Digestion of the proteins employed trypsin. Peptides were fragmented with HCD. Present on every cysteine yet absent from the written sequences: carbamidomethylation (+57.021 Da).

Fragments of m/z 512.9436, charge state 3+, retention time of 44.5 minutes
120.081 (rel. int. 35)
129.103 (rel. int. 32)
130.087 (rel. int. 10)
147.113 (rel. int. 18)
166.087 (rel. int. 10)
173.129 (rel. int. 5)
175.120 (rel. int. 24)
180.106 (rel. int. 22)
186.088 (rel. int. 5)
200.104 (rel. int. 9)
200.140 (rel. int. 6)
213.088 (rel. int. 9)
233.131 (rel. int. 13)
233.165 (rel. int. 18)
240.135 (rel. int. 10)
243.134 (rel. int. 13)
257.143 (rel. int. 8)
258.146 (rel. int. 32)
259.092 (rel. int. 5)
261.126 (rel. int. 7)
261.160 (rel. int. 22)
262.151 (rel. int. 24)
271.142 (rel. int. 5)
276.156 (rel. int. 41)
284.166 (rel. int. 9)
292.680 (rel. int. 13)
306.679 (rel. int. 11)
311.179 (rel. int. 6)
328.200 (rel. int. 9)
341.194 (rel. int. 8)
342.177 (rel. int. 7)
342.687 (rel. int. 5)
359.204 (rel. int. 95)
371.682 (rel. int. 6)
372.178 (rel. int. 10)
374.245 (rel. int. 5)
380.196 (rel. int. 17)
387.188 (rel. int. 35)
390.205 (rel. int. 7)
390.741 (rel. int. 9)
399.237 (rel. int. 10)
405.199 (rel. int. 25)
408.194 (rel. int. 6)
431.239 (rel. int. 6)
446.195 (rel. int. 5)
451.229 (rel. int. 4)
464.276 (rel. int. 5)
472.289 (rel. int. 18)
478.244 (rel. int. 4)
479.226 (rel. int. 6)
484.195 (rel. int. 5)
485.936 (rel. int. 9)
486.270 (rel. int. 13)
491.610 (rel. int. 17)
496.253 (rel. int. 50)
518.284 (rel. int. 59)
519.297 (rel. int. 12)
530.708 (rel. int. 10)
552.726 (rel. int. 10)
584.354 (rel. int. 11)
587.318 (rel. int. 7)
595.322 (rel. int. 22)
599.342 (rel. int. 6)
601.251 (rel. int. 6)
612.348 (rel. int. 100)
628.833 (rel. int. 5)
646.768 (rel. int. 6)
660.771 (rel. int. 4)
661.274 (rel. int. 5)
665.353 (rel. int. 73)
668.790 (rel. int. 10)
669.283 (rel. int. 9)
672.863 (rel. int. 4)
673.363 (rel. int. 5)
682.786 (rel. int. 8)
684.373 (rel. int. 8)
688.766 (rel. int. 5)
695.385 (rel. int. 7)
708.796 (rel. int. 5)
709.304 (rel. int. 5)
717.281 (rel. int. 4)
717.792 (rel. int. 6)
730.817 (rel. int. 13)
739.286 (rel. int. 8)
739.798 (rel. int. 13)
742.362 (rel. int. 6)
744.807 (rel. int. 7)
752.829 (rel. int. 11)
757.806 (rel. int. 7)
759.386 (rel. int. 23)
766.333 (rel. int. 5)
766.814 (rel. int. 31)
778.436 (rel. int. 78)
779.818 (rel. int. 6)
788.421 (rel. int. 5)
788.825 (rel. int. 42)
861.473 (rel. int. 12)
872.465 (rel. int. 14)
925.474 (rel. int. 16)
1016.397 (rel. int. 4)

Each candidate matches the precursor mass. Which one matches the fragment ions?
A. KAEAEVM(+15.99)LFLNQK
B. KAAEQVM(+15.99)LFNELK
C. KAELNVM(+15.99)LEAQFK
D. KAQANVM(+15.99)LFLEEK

D, sequence KAQANVM(+15.99)LFLEEK. Count the b and y ions that match: 2 for A, 2 for B, 2 for C and 16 for D.

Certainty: confident
Assignments:
ion	m/z
y1+	147.113
y2+	276.156
y3+	405.199
y4+	518.284
y5+	665.353
y6+	778.436
y7+	925.474
b2+	200.140
b3+	328.200
b4+	399.237
b5++	257.143
b6+	612.348
b6++	306.679
b7+	759.386
b7++	380.196
b8+	872.465
y1-H2O+	129.103
y1-NH3+	130.087
y2-H2O+	258.146
y3-H2O+	387.188
y7-CH4SO+	861.473
b5-NH3+	496.253
b6-NH3+	595.322
b7-CH4SO+	695.385
b7-NH3+	742.362
b7-NH3++	371.682
a6+	584.354
prec-CH4SO+++	491.610
AN internal	186.088
AQ internal	200.104
M(+15.99)L-CO internal	233.131
LF-CO internal	233.165
LE internal	243.134
EE internal	259.092
M(+15.99)L internal	261.126
LF internal	261.160
AQA internal	271.142
LEE internal	372.178
LFL internal	374.245
FLE internal	390.205
M(+15.99)LF internal	408.194
imm(F)	120.081